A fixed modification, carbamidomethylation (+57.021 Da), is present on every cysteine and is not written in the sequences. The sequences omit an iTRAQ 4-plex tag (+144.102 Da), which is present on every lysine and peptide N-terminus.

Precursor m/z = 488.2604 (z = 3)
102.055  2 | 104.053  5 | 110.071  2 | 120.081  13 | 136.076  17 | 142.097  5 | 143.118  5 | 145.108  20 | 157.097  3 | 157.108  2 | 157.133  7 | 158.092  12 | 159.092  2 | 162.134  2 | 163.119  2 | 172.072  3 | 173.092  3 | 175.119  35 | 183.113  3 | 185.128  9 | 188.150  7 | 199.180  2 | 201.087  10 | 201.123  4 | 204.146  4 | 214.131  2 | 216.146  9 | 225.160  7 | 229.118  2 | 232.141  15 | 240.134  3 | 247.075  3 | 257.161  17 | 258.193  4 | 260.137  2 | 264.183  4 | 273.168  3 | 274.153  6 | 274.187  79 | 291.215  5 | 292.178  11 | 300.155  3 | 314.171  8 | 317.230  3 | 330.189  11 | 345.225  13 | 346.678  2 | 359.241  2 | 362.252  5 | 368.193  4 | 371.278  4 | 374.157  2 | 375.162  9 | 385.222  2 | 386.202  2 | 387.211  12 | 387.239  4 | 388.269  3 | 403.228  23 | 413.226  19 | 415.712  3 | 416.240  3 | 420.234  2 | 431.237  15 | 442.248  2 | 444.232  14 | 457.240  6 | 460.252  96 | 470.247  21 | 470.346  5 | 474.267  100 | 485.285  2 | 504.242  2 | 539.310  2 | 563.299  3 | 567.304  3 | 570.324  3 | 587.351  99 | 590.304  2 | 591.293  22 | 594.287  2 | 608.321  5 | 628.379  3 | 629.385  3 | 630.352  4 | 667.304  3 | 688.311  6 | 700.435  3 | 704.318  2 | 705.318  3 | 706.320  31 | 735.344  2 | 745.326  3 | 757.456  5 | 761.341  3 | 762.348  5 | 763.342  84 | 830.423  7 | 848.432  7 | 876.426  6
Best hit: SLDMDGIIAEVR
Estimated confidence: secure, 99%
Not ruled out: none found
Modifications: only the fixed ones; Molecular formula: C59[13C]3H107N16[15N]O21S; Precursor error: -1.7 ppm; Share of listed intensity explained: 71%; Bond coverage: 11 of 11; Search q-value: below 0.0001; Organism: Mus musculus; Stretches of unproven order: none
Peak identities: y4 at 474.267; y5 at 587.351; b3 at 460.252; b6 at 763.342; y2 at 274.187; y1 at 175.119; b5 at 706.320; y3 at 403.228; b4 at 591.293; cleaved tag at 145.108; y2-NH3 at 257.161; b1 at 232.141; b2 at 345.225; y1-NH3 at 158.092; int(AE) at 201.087; int(IA) at 185.128; int(IAE) at 314.171; a7 at 848.432; int(IA-CO) at 157.133; b7 at 876.426; y4-NH3 at 457.240; b5-H2O at 688.311; y7 at 757.456; imm. M at 104.053; int(LD-CO) at 201.123; a1 at 204.146; a4 at 563.299; int(AE-CO) at 173.092; y5-NH3 at 570.324; a2 at 317.230; b6-H2O at 745.326; int(AEV) at 300.155; int(DM) at 247.075; y6 at 700.435; y3-H2O at 385.222; y3-NH3 at 386.202; a6 at 735.344; imm. E at 102.055; y1-H2O at 157.108; int(LD) at 229.118

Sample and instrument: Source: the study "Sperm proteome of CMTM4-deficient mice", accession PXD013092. Species of origin: Mus musculus. Sample details: material: sperm; itraq mix: Cmtm4 knockout and wild type. Protein cleavage by trypsin. Which instrument? Q Exactive.